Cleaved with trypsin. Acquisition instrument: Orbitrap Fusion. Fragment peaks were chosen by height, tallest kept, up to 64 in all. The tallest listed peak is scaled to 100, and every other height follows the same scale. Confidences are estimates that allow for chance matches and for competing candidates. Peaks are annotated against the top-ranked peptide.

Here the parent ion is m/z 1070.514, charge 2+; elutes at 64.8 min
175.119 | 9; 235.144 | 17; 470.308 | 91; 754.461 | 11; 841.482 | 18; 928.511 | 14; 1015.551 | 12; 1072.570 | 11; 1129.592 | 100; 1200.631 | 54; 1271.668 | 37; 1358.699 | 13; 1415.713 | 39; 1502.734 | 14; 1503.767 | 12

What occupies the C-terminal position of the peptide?
R = arginine.

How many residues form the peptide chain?
It has 25 residues.

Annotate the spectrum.
175.119 y1 +R, 470.308 y4 +PVV, 754.461 y8, 841.482 y9 +S, 928.511 y10 +S, 1015.551 y11 +S, 1072.570 y12 +G, 1129.592 y13 +G, 1200.631 y14 +A, 1271.668 y15 +A, 1358.699 y16 +S, 1415.713 y17 +G, 235.144 a2

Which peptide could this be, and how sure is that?
* YVGSGSSSGSAAGGSSSGGGLPVVR (prob. 99%)

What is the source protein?
MOSC domain-containing protein (ARC, F8UWQ7), residues 142 to 166.